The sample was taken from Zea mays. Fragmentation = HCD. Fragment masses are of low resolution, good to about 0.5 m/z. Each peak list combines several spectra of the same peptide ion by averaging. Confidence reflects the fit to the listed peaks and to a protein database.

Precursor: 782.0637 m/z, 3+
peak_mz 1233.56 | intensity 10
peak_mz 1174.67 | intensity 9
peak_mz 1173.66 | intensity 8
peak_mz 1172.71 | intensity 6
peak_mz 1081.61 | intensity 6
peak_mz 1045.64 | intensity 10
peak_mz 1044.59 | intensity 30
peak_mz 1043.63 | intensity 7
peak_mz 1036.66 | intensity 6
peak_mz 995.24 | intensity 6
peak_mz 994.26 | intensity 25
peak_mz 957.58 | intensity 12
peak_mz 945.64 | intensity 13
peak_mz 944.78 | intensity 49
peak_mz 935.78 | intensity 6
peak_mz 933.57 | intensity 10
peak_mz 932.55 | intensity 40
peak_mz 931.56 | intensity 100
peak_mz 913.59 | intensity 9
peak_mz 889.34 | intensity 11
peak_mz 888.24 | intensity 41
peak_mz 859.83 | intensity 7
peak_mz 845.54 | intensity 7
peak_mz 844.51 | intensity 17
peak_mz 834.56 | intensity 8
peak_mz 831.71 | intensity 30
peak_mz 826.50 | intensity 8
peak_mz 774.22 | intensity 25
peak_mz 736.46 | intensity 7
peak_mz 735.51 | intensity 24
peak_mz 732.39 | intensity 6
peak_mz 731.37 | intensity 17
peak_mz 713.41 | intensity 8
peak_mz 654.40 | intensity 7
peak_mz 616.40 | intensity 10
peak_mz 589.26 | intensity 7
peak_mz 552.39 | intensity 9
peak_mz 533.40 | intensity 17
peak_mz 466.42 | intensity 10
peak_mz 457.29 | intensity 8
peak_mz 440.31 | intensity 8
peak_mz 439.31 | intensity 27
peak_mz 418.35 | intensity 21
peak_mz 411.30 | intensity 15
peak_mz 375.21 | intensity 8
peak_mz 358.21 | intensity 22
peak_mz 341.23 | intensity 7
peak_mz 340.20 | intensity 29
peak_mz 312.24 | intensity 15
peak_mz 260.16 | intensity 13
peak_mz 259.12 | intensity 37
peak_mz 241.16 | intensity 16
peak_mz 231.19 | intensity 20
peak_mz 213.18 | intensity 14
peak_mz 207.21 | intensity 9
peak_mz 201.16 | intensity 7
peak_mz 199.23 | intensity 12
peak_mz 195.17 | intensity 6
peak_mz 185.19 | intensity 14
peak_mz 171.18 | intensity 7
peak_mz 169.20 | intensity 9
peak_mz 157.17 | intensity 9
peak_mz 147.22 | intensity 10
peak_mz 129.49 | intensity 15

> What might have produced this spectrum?
EEVVLLDSGDDKLPVSDDGTIK
Chance of being right: 99%

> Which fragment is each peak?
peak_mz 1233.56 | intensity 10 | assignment ?
peak_mz 1174.67 | intensity 9 | assignment ?
peak_mz 1173.66 | intensity 8 | assignment ?
peak_mz 1172.71 | intensity 6 | assignment ?
peak_mz 1081.61 | intensity 6 | assignment ?
peak_mz 1045.64 | intensity 10 | assignment y10 isotope
peak_mz 1044.59 | intensity 30 | assignment y10
peak_mz 1043.63 | intensity 7 | assignment ?
peak_mz 1036.66 | intensity 6 | assignment ?
peak_mz 995.24 | intensity 6 | assignment ?
peak_mz 994.26 | intensity 25 | assignment y19^2+
peak_mz 957.58 | intensity 12 | assignment ?
peak_mz 945.64 | intensity 13 | assignment ?
peak_mz 944.78 | intensity 49 | assignment y18^2+
peak_mz 935.78 | intensity 6 | assignment y18-H2O^2+
peak_mz 933.57 | intensity 10 | assignment ?
peak_mz 932.55 | intensity 40 | assignment y9 isotope
peak_mz 931.56 | intensity 100 | assignment y9
peak_mz 913.59 | intensity 9 | assignment y9-H2O
peak_mz 889.34 | intensity 11 | assignment ?
peak_mz 888.24 | intensity 41 | assignment y17^2+
peak_mz 859.83 | intensity 7 | assignment ?
peak_mz 845.54 | intensity 7 | assignment ?
peak_mz 844.51 | intensity 17 | assignment ?
peak_mz 834.56 | intensity 8 | assignment y8
peak_mz 831.71 | intensity 30 | assignment y16^2+
peak_mz 826.50 | intensity 8 | assignment ?
peak_mz 774.22 | intensity 25 | assignment y15^2+
peak_mz 736.46 | intensity 7 | assignment y7 isotope
peak_mz 735.51 | intensity 24 | assignment y7
peak_mz 732.39 | intensity 6 | assignment ?
peak_mz 731.37 | intensity 17 | assignment ?
peak_mz 713.41 | intensity 8 | assignment ?
peak_mz 654.40 | intensity 7 | assignment ?
peak_mz 616.40 | intensity 10 | assignment ?
peak_mz 589.26 | intensity 7 | assignment ?
peak_mz 552.39 | intensity 9 | assignment b5-H2O
peak_mz 533.40 | intensity 17 | assignment y5
peak_mz 466.42 | intensity 10 | assignment y9^2+
peak_mz 457.29 | intensity 8 | assignment b4
peak_mz 440.31 | intensity 8 | assignment b4-H2O isotope
peak_mz 439.31 | intensity 27 | assignment b4-H2O
peak_mz 418.35 | intensity 21 | assignment y4
peak_mz 411.30 | intensity 15 | assignment ?
peak_mz 375.21 | intensity 8 | assignment ?
peak_mz 358.21 | intensity 22 | assignment b3
peak_mz 341.23 | intensity 7 | assignment ?
peak_mz 340.20 | intensity 29 | assignment b3-H2O
peak_mz 312.24 | intensity 15 | assignment ?
peak_mz 260.16 | intensity 13 | assignment ?
peak_mz 259.12 | intensity 37 | assignment b2
peak_mz 241.16 | intensity 16 | assignment b2-H2O
peak_mz 231.19 | intensity 20 | assignment a2
peak_mz 213.18 | intensity 14 | assignment ?
peak_mz 207.21 | intensity 9 | assignment ?
peak_mz 201.16 | intensity 7 | assignment ?
peak_mz 199.23 | intensity 12 | assignment ?
peak_mz 195.17 | intensity 6 | assignment ?
peak_mz 185.19 | intensity 14 | assignment ?
peak_mz 171.18 | intensity 7 | assignment ?
peak_mz 169.20 | intensity 9 | assignment ?
peak_mz 157.17 | intensity 9 | assignment ?
peak_mz 147.22 | intensity 10 | assignment y1
peak_mz 129.49 | intensity 15 | assignment ?

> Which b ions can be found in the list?
b2, b3 and b4.